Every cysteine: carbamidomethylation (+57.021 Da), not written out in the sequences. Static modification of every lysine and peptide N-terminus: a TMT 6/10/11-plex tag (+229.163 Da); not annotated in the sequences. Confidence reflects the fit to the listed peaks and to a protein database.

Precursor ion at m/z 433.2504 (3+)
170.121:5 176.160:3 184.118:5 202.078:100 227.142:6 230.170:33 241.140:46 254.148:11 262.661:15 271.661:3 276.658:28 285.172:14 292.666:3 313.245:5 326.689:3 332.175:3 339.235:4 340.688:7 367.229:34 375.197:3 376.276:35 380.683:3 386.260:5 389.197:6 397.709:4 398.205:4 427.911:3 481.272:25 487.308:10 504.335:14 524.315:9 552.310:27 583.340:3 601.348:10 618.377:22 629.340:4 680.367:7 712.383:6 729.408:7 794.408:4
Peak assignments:
376.28  y1 +K
504.34  y2 +Q
618.38  y3 +N
367.23  b1 +H
184.12  b1²⁺
481.27  b2 +N
241.14  b2²⁺
552.31  b3 +A
276.66  b3²⁺
680.37  b4 +Q
340.69  b4²⁺
794.41  b5 +N
397.71  b5²⁺
487.31  y2-NH3
601.35  y3-NH3
729.41  y4-NH3
332.18  b4-NH3²⁺
389.20  b5-NH3²⁺
339.24  a1
524.32  a3
230.17  whole tag
Putative IDs: {"HNAQNQK": "99%"}
Mods: only the fixed ones
Elemental formula: C49[13C]8H94N16[15N]2O16
Theoretical neutral mass: 1296.7304 Da
Matched intensity: 63%
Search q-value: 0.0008
Measured neutral mass: 1296.729 Da
Order not fixed by the main ion series: none

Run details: Source organism: Chryseobacterium sp. P567. Experimental condition: strain: WX1; material: cells; time: 24 h; medium: doxycycline degradation medium. The peptides result from digestion with trypsin. Instrument = Orbitrap Exploris 480; fragmentation = HCD.